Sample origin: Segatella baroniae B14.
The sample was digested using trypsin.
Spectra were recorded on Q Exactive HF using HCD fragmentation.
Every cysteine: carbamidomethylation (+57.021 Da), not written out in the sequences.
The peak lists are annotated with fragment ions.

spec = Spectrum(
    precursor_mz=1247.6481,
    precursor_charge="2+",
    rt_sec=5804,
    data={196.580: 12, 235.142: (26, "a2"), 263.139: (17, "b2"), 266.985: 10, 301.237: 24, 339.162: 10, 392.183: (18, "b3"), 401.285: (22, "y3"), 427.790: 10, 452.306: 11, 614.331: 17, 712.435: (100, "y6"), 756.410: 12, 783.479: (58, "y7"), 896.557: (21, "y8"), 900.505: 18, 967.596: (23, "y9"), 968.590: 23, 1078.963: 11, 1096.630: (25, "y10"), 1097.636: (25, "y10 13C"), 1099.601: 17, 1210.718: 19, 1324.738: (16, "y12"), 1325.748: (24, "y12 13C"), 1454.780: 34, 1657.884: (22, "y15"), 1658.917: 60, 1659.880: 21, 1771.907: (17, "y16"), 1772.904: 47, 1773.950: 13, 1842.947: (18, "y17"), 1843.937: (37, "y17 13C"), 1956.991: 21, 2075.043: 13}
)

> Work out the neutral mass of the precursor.
In daltons, 2493.282, from (m/z − 1.00728) × 2.

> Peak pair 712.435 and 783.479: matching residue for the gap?
The separation is 71.044, consistent with alanine (A) at residue mass 71.037.

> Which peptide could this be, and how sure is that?
#1 VYEFLANGFEDIEALAPVDILR, probability 99%

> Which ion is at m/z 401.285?
Ion: y3. m/z: 401.285. Corresponds to the last 3 residues (ILR), charge 1+.

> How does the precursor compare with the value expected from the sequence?
Compared with the calculated m/z (1247.6468), the error amounts to +1.0 ppm.

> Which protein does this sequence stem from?
ThiJ/PfpI family protein (thiJ, D8DTD7), residues 4 to 25.